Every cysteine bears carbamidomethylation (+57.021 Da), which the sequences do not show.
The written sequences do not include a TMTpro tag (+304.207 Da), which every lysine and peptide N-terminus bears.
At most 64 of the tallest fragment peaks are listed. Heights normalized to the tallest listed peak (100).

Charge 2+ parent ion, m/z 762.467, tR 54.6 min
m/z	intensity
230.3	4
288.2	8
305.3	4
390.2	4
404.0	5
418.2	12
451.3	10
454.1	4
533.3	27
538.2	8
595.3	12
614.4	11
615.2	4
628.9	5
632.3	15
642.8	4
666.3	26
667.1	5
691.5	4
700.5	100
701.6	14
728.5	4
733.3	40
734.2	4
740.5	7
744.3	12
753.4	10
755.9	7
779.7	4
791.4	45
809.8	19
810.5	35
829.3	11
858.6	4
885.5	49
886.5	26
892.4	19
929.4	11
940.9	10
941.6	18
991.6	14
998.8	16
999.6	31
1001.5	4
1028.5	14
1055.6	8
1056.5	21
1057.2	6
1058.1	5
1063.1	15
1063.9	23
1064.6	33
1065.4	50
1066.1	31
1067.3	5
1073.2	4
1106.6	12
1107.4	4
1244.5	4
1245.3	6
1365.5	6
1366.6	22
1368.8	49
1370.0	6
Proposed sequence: IDVTPVGSK [99%]
Modified residues: only the fixed ones; Theoretical neutral mass: 1522.9216 Da; Share of listed intensity explained: 27%; Backbone bonds with an ion: 7 of 8; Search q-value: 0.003; Protein: Titin (TTN, Q8WZ42); Residues: 18192-18200
Marked peaks:
y5	791.4
b4	733.3
b2	533.3
y6	892.4
b3	632.3
y7	991.6
y3	595.3
y8	1106.6
b1	418.2
b3-H2O	614.4
b6	929.4
y1	451.3
p-H2O²⁺	753.4
y2	538.2
b8-H2O	1055.6
a1	390.2
b4 M+1	734.2
y8 M+1	1107.4
b3-H2O M+1	615.2

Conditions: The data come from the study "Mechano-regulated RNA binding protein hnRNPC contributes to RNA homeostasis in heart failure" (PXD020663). Organism of origin: Homo sapiens. Digestion protease: trypsin. Mass spectrometer: Orbitrap Fusion Lumos. Fragmentation method: CID. MS2 resolution: low (0.5 m/z tolerance).